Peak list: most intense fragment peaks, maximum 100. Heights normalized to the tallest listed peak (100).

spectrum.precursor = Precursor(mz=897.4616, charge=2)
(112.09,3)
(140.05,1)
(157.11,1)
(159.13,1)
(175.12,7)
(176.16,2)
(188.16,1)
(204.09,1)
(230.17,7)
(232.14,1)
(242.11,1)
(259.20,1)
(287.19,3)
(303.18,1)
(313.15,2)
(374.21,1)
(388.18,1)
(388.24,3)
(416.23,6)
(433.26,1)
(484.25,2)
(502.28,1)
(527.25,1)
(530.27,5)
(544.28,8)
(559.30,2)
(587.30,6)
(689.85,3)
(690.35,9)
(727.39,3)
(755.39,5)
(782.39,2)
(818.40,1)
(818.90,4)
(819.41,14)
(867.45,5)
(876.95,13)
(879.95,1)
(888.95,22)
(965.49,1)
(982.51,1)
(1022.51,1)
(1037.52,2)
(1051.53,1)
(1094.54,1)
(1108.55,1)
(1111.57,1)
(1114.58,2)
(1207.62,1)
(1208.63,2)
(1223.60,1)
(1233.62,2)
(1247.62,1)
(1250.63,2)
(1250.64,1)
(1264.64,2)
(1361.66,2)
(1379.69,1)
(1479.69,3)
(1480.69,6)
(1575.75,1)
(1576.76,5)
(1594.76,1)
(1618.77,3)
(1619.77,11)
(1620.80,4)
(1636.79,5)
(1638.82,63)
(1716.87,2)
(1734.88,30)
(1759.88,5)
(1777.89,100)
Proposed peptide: (+229.16)-GENGPAGPQGRP(+15.99)GAAGR - 0.75
Peak identities:
ion	m/z
Imm-R-NH3	112.09
y1-H2O	157.11
y1	175.12
cleaved tag	230.17
y2	232.14
internal-P(+15.99)GA	242.11
a1	259.20
b1	287.19
y3	303.18
internal-P(+15.99)GAA	313.15
y4	374.21
a2	388.24
b2	416.23
a3	502.28
y6-NH3	527.25
b3	530.27
y6	544.28
a4	559.30
b4	587.30
y15^2+	689.85
a6	727.39
b6	755.39
prec-NH3^2+	888.95
y10-NH3	965.49
y10	982.51
y11-NH3	1022.51
b9	1037.52
b10	1094.54
y13	1207.62
b11-NH3	1233.62
y14-NH3	1247.62
b11	1250.64
y14	1264.64
y15-NH3	1361.66

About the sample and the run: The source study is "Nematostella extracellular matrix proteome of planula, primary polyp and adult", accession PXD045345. Sample source (organism): Nematostella vectensis. Sample details: material: decellularized mesoglea (extracellular matrix). Protease used: trypsin. Recorded on Q Exactive.